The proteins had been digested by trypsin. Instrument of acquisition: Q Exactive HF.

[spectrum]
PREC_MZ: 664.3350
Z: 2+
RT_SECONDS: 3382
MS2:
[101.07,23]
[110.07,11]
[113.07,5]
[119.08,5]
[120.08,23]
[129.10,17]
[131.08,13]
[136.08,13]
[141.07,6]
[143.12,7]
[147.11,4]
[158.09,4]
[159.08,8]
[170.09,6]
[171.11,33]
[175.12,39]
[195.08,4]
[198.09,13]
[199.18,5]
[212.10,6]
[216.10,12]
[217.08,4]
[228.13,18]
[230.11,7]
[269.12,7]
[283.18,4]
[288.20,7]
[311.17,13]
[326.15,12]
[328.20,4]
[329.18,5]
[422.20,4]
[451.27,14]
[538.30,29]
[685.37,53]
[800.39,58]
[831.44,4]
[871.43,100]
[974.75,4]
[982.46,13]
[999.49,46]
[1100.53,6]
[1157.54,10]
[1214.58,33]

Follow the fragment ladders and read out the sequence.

Precursor record: m/z 664.3350 | charge 2+ | neutral mass 1326.655 Da.

y series from the C-terminal end, starting value H2O + H+ (19.018):
y1 175.12: +156.10 = R
y2 288.20: +113.08 = L/I
y3 451.27: +163.07 = Y
y4 538.30: +87.03 = S
y5 685.37: +147.07 = F
y6 800.39: +115.02 = D
y7 871.43: +71.04 = A
y8 999.49: +128.06 = Q
y9 1100.53: +101.04 = T
y10 1157.54: +57.01 = G
y11 1214.58: +57.04 = G
Mass difference, last y ion to MH+: 113.08 = L/I

b fragments, read from the N-terminus, starting with one proton (1.007):
b2 171.11: +170.10 = a gap that could be A + V, or G + L/I
b3 228.13: +57.02 = G
b4 329.18: +101.05 = T

The peptide that matches is LGGTQADFSYLR, with a calculated mass of 1326.657 Da. The mass differences alone cannot distinguish L from I.

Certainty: 0.99
Fragment ions: [(871.43, "y7"), (800.39, "y6"), (685.37, "y5"), (999.49, "y8"), (175.12, "y1"), (1214.58, "y11"), (171.11, "b2"), (538.30, "y4"), (101.07, "imm Q"), (120.08, "imm F"), (228.13, "b3"), (451.27, "y3"), (982.46, "y8-NH3"), (311.17, "b4-H2O"), (136.08, "imm Y"), (198.09, "internal GGT-H2O"), (131.08, "internal GT-CO"), (216.10, "internal GGT"), (1157.54, "y10"), (159.08, "internal GT"), (143.12, "a2"), (230.11, "internal TQ"), (288.20, "y2"), (141.07, "internal GT-H2O"), (1100.53, "y9"), (212.10, "internal TQ-H2O"), (329.18, "b4"), (158.09, "y1-NH3")]